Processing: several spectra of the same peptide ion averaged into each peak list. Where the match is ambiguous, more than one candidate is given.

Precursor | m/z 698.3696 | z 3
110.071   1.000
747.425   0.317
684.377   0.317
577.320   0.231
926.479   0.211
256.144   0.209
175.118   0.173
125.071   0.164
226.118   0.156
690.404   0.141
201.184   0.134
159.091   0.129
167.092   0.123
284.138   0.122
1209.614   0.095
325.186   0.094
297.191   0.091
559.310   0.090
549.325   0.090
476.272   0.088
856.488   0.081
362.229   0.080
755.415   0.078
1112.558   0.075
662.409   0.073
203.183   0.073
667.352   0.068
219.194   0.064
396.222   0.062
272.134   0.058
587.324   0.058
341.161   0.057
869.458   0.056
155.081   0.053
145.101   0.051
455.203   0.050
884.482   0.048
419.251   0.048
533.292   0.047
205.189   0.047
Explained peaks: 175.118 = y1, 587.324 = y6, 684.377 = y7, 755.415 = y8, 869.458 = y9, 926.479 = y10, 1112.558 = y11, 1209.614 = y12, 362.229 = b1, 419.251 = b2, 476.272 = b3, 577.320 = b4, 690.404 = b5, 747.425 = b6, 884.482 = b7, 272.134 = y2-NH3, 667.352 = y7-NH3, 559.310 = b4-H2O, 549.325 = a4, 662.409 = a5, 856.488 = a7, 155.081 = PG internal, 226.118 = APG internal, 256.144 = PW-CO internal, 284.138 = PW internal, 325.186 = PGAV internal, 341.161 = PWG internal, 396.222 = PGAVA internal, 455.203 = PWGN internal, 110.071 = immonium H, 159.091 = immonium W
Candidate: (+304.21)-GGGTLGHPWGNAPGAVANR
Certainty: high
PTMs: an iTRAQ 8-plex tag on the N-terminus
Elemental formula: C84[13C]7H141N30[15N]O26
Theoretical neutral mass: 2092.0869 Da
Bond coverage: 14 of 18
Protein match: Ribulose bisphosphate carboxylase large chain (rbcL, O03042)
Position in protein: 403-421
Order taken from the database: G14-N18

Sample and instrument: The analysed material came from Arabidopsis thaliana. Tandem mass spectra were obtained by HCD.